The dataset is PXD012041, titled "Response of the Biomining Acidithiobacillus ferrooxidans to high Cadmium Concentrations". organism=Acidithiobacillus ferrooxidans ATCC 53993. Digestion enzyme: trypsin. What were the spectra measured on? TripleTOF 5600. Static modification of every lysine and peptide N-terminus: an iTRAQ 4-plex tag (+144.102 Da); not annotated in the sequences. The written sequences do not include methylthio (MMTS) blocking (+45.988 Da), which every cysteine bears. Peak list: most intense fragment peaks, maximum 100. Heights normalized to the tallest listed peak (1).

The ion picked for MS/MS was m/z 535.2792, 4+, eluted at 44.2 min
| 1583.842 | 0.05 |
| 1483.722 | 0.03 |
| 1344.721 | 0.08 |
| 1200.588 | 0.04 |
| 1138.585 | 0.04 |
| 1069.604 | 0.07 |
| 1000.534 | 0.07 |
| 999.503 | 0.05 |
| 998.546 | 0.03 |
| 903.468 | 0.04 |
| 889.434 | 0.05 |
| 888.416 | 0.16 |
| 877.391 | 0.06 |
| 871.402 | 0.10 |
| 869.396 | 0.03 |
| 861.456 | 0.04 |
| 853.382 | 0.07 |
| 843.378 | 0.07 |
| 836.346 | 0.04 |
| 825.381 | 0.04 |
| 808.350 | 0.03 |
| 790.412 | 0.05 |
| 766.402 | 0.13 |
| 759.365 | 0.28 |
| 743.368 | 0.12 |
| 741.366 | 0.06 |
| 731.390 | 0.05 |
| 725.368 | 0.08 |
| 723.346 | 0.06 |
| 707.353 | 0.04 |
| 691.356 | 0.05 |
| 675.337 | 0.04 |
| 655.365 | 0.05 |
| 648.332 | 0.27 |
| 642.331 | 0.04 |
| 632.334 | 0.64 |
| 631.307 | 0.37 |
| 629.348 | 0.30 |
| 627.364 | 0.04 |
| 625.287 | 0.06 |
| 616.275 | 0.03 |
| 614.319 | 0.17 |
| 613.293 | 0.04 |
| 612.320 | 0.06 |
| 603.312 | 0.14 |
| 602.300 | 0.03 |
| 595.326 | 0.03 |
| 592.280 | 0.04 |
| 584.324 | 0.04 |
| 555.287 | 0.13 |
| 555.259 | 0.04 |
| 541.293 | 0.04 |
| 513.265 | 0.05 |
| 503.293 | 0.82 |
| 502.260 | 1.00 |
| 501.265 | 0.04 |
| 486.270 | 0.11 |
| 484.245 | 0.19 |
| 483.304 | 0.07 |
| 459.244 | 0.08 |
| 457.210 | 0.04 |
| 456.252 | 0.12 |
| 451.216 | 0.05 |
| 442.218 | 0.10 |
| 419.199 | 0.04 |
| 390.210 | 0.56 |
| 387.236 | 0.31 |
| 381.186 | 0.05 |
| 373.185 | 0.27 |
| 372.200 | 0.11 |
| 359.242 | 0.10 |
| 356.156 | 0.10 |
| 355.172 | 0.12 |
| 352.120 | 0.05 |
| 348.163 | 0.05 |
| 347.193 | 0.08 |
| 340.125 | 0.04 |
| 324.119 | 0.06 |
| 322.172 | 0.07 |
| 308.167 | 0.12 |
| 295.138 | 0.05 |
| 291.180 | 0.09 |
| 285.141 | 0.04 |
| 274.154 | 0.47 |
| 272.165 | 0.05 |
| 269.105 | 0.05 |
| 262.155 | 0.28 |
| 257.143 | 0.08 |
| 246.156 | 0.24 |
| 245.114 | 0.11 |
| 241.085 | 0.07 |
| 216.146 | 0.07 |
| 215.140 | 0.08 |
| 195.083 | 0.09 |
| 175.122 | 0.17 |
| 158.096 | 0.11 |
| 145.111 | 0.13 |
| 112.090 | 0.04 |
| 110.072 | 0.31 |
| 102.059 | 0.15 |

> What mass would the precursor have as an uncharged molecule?
2137.088 Da = 4 × (m/z − 1.00728).

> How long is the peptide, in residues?
The peptide has 17 residues.

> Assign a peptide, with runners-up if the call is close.
1) AMHAVVDRNPHHGIHFR | 0.99

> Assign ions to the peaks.
ion	m/z
y1+	175.122
y3+	459.244
y5+	629.348
y6+	766.402
y7+	903.468
y8+	1000.534
y9+++	372.200
y13+	1583.842
b1+	216.146
b2+	347.193
b3+	484.245
b4+	555.287
b9+	1138.585
y3-NH3+	442.218
y5-NH3+	612.320
a3+	456.252
immonium H	110.072
intact tag	145.111

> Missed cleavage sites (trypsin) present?
Uncut after R8; total 1.

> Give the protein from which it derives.
Ribulose bisphosphate carboxylase large chain 1 (cbbL1, P0C916), residues 289 to 305; number of other genes with the same peptide: 1.

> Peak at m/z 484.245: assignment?
The identity of the m/z 484.245 peak is b3+: the first 3 residues (AMH), charge 1+.

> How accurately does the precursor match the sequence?
The mass error is -5.1 ppm, as the calculated m/z is 535.2819.